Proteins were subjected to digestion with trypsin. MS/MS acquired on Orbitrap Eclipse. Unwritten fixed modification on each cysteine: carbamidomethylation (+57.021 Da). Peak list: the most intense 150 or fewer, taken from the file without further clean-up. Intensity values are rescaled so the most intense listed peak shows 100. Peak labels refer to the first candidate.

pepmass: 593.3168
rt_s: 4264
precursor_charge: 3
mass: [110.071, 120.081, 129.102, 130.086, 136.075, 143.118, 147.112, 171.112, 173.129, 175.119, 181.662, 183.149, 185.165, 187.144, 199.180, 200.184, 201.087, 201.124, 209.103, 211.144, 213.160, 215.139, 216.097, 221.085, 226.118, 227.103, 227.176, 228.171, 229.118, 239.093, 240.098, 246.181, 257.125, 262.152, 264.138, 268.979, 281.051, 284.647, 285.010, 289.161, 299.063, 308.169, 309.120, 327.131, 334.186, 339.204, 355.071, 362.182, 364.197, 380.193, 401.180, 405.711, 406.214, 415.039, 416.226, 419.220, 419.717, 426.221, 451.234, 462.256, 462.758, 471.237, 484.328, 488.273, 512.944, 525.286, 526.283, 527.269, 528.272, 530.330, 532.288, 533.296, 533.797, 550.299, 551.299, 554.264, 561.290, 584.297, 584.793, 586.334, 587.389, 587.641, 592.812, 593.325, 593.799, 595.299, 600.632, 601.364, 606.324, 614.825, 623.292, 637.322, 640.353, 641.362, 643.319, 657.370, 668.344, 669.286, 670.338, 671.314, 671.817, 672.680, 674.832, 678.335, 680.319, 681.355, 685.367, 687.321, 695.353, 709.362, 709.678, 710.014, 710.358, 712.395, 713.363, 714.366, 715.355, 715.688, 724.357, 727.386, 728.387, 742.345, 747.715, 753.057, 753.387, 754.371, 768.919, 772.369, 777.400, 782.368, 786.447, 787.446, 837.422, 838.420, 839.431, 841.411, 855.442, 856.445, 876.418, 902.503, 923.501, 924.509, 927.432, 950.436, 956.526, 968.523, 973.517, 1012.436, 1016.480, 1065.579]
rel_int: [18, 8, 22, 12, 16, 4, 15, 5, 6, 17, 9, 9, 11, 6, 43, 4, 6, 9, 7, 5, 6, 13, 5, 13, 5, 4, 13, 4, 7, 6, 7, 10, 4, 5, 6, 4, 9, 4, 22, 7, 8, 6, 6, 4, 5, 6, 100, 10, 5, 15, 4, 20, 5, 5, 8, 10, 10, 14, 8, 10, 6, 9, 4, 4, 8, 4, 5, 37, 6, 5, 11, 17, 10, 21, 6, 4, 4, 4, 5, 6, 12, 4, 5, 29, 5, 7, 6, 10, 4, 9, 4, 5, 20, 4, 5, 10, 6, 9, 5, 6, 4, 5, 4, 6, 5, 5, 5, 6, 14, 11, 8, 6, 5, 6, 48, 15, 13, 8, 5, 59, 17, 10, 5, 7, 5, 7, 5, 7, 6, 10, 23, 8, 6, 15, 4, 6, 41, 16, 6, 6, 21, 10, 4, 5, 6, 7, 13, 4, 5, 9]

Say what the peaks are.
imm H	110.071
imm Y	136.075
internal AV-28	143.118
internal AV	171.112
internal SI-28	173.129
y1	175.119
internal PL-28	183.149
internal SI	201.124
internal HA	209.103
internal PL	211.144
a2	215.139
internal QS	216.097
b4^2+	226.118
y4^2+	264.138
y2	289.161
internal PLQ	339.204
b3-18	362.182
y6^2+	364.197
b3	380.193
b7^2+	405.711
b7^2+ M+1	406.214
y7-18^2+	419.220
y3	426.221
b4	451.234
b8^2+	462.256
b8^2+ M+1	462.758
internal HAVY	471.237
b9^2+	526.283
y4	527.269
y4 M+1	528.272
b5-18	532.288
y9^2+	533.296
y9^2+ M+1	533.797
b5	550.299
b5 M+1	551.299
b10-17^2+	561.290
p-17^3+	587.641
y10^2+	614.825
y5	640.353
y5 M+1	641.362
b12-17^2+	668.344
a6	685.367
b6-18	695.353
b6	713.363
b6 M+1	714.366
y6	727.386
y6 M+1	728.387
y7-17	838.420
y7-17 M+1	839.431
y7	855.442
y7 M+1	856.445
b8	923.501
b8 M+1	924.509
y8	968.523
y9	1065.579

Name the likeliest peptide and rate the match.
ELHAVYPLQSITHNR
Reliability: 0.99

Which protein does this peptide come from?
NADH-quinone oxidoreductase subunit C (nuoC, P9WJH3), residues 134 to 148.

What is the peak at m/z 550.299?
m/z 550.299 is due to b5, that is, the first 5 residues (ELHAV), charge 1+.